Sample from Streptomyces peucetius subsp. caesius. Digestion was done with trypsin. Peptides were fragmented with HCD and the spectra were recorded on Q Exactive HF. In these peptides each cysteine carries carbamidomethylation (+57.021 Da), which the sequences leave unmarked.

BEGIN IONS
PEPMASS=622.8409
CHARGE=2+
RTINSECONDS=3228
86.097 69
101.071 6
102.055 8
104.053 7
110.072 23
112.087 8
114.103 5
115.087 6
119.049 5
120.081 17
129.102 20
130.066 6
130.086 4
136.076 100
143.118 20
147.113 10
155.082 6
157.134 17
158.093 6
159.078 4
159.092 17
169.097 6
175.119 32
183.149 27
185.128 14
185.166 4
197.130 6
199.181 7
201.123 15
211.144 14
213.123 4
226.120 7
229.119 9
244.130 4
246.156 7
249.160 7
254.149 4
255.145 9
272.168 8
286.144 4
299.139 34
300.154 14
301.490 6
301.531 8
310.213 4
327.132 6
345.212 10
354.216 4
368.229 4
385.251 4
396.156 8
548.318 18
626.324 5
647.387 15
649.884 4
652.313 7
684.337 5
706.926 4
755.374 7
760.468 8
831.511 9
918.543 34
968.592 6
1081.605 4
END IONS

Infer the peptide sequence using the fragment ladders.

From precursor m/z 622.8409 and charge 2+, the neutral mass comes to 1243.667 Da.

Series: y; read from: C-terminus; start: water plus a proton (19.018):
y1 175.119: +156.101 = R
y2 272.168: +97.049 = P
y3 385.251: +113.083 = L/I
y4 548.318: +163.067 = Y
y5 647.387: +99.069 = V
y6 760.468: +113.081 = L/I
y7 831.511: +71.043 = A
y8 918.543: +87.032 = S
y9 1081.605: +163.062 = Y
Subtract the last y ion from the whole peptide (MH+): 163.07 = Y

Sequence matched: YYSALVYLPR (theoretical mass 1243.660 Da). Note that the steps do not separate L from I.

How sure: secure
Fragment annotation:
175.119: y1
272.168: y2
385.251: y3
548.318: y4
647.387: y5
760.468: y6
831.511: y7
918.543: y8
1081.605: y9
327.132: b2
158.093: y1-NH3
255.145: y2-NH3
368.229: y3-NH3
396.156: b3-H2O
299.139: a2
157.134: internal AL-CO
159.078: internal SA
183.149: internal LP-CO
185.128: internal AL
211.144: internal LP
86.097: immonium L/I
112.087: immonium R-NH3
136.076: immonium Y